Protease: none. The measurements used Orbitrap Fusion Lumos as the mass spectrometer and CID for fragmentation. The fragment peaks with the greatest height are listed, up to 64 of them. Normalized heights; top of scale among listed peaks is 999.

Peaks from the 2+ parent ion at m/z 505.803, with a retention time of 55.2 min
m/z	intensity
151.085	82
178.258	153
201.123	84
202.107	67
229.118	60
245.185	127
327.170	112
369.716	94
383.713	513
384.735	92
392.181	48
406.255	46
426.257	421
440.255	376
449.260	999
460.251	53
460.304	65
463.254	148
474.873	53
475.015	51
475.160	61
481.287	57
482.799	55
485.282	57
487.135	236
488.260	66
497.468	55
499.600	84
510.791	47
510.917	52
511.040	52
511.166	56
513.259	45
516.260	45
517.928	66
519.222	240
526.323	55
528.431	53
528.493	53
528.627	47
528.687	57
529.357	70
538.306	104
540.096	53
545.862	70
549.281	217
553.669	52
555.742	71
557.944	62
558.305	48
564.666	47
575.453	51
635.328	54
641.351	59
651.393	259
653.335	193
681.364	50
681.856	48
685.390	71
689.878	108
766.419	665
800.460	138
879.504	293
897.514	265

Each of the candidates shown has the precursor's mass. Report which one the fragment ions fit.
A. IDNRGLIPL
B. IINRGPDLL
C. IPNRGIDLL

C. How many b and y ions does each candidate match? 5 for A, 8 for B and 11 for C.

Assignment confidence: 99%
Labelled peaks:
201.12: internal ID-CO
229.12: internal ID
245.19: y2
383.71: b7²⁺
440.26: b8²⁺
449.26: y8²⁺
481.29: b4
538.31: b5
651.39: b6
653.34: internal PNRGID
766.42: b7
800.46: y7
879.50: b8
897.51: y8